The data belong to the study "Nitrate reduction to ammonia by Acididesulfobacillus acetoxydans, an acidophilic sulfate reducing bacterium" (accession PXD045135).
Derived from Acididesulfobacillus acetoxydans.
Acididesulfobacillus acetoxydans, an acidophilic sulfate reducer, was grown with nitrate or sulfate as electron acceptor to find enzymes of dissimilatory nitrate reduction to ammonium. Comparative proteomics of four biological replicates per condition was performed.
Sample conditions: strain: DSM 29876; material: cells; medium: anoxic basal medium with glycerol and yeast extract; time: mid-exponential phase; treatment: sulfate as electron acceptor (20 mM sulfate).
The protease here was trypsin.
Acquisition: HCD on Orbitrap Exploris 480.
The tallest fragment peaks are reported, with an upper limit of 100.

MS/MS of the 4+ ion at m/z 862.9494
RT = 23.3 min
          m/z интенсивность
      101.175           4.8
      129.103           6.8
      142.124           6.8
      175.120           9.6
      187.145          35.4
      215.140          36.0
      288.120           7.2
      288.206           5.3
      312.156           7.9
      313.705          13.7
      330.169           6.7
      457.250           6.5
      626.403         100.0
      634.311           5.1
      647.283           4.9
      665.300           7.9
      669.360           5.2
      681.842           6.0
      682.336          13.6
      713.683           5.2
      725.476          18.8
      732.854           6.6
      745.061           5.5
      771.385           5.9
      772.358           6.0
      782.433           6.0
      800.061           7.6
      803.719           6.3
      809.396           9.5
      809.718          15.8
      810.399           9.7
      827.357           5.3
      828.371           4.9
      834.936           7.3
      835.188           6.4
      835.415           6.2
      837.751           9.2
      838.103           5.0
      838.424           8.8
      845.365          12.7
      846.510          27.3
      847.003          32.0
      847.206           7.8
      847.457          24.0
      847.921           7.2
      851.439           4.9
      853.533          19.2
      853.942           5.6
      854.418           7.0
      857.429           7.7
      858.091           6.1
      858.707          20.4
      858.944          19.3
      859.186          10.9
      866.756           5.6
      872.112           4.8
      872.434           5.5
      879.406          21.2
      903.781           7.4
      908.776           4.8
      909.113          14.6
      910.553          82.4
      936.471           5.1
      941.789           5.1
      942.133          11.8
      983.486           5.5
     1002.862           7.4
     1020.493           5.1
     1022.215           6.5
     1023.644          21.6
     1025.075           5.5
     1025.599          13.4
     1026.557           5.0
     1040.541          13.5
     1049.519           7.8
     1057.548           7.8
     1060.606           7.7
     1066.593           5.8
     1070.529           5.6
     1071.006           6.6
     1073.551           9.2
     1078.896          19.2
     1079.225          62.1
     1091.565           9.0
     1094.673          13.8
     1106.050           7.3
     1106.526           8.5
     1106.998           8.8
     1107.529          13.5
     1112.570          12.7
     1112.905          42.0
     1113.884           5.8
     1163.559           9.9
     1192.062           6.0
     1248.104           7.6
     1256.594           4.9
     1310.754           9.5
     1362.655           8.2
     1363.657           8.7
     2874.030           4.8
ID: ITDGGGGGRPDM(ox)AQAGGKDPGKVSEALGQVPQIIR, probability 99%
Formula: C144H242N46O50S
Theoretical neutral mass: 3447.7529 Da
Mass error: +4.5 ppm
Share of listed intensity explained: 56%
Cleavages seen: 17 of 34
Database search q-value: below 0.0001
Protein match: Alanine--tRNA ligase (alaS, A0A8S0WYL7)
Position in protein: 837-871
Order not fixed by the main ion series: G4-R9, P10-Q14, G16-D19, P20-K22, S24-E25, P31-I33
Interpreted peaks:
* 175.120 = y1
* 187.145 = a2
* 215.140 = b2
* 288.120 = int(SEA)
* 288.206 = y2
* 312.156 = b3-H2O
* 313.705 = y5++
* 330.169 = b3
* 626.403 = y5
* 665.300 = b14++
* 713.683 = b23+++
* 725.476 = y6
* 771.385 = b9
* 809.396 = b26+++
* 846.510 = y16++
* 853.533 = y7
* 858.707 = p-NH3++++
* 879.406 = b19++
* 908.776 = b29+++
* 909.113 = b29+++ isotope
* 910.553 = y8
* 941.789 = b30+++
* 1020.493 = b22++
* 1023.644 = y9
* 1025.075 = y20++
* 1040.541 = y32+++
* 1060.606 = y21++
* 1078.896 = y33+++
* 1079.225 = y33+++ isotope
* 1094.673 = y10
* 1112.570 = y34+++
* 1112.905 = y34+++ isotope
* 1310.754 = y12
* 1362.655 = b29++